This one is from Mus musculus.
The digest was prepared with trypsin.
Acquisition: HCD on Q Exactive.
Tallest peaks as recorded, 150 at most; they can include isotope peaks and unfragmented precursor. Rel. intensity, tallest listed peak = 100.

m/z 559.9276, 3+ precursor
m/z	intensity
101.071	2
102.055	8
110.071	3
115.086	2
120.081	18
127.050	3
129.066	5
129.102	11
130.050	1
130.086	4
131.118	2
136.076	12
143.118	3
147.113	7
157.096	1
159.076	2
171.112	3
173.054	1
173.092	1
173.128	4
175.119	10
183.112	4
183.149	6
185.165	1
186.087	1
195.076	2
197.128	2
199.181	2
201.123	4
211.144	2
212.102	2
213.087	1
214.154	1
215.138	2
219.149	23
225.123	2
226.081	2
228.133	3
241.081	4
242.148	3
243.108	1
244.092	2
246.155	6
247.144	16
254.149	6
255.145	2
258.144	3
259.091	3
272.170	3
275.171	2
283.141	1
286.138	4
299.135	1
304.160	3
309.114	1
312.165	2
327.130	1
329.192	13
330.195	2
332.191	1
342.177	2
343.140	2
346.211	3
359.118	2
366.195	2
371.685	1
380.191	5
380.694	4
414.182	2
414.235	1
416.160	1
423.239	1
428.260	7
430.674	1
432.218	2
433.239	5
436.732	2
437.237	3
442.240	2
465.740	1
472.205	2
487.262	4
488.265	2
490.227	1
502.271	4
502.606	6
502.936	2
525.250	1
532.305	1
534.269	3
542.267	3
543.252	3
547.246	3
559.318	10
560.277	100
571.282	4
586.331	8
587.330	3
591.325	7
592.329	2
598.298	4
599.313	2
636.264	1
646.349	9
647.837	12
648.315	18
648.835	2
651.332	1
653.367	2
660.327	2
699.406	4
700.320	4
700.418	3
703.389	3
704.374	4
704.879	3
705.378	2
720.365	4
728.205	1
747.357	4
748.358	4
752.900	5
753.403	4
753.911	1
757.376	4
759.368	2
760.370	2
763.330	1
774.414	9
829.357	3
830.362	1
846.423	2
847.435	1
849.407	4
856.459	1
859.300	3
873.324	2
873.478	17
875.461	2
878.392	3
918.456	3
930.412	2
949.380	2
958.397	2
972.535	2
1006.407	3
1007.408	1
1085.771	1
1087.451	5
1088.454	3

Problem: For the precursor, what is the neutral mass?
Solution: It is 1676.761 Da, since (m/z − 1.00728) × 3 gives that value.

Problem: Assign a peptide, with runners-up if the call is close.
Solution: GREVEEEEEYVGPR (almost certain)

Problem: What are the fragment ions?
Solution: 175.119: y1 | 272.170: y2 | 329.192: y3 | 428.260: y4 | 591.325: y5 | 720.365: y6 | 849.407: y7 | 442.240: b4 | 571.282: b5 | 700.320: b6 | 1087.451: b9 | 255.145: y2-NH3 | 312.165: y3-NH3 | 102.055: imm E | 136.076: imm Y | 330.195: y3 isotope | 592.329: y5 isotope | 1088.454: b9 isotope

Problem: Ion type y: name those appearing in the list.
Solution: y1, y2, y3, y4, y5, y6 and y7.